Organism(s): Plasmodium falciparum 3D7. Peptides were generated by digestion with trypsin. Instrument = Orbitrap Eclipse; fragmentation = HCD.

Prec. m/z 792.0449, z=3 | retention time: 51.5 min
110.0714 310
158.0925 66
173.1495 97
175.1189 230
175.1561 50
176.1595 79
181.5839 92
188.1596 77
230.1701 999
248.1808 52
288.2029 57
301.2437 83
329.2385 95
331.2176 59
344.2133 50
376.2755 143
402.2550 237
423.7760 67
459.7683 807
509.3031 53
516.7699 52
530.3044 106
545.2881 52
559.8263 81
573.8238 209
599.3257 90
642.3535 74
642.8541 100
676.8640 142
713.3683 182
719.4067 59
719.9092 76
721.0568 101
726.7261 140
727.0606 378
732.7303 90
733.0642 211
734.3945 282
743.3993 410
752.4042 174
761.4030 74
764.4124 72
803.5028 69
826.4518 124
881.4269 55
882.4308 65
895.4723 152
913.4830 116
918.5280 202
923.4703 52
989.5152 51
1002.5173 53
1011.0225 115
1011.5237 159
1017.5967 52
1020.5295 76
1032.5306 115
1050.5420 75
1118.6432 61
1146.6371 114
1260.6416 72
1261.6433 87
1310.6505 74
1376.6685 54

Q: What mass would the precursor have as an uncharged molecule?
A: 2373.113 Da, obtained as 3 × (m/z − 1.00728).

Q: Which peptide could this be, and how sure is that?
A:
  (tmt)-TK(tmt)DDVEHS(ph)INS(ph)NQIR, 0.99

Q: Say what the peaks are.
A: Imm-H 110.0714, y1-NH3 158.0925, y1 175.1189, intact tag 230.1701, y2 288.2029, b1 331.2176, b3^2 402.2550, b4^2 459.7683, b5^2 509.3031, y4 530.3044, b6^2 573.8238, y5-H3PO4 599.3257, b7^2 642.3535, b7^2 isotope 642.8541, b8-H3PO4^2 676.8640, y6-H3PO4 713.3683, b3 803.5028, y7-H3PO4 826.4518, b4 918.5280, b5 1017.5967, a6 1118.6432, b6 1146.6371

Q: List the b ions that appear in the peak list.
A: b1, b3, b4, b5, b6 and b7.

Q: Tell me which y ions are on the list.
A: y1, y2 and y4.

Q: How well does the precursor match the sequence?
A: The deviation from the calculated m/z of 792.0450 is -0.2 ppm.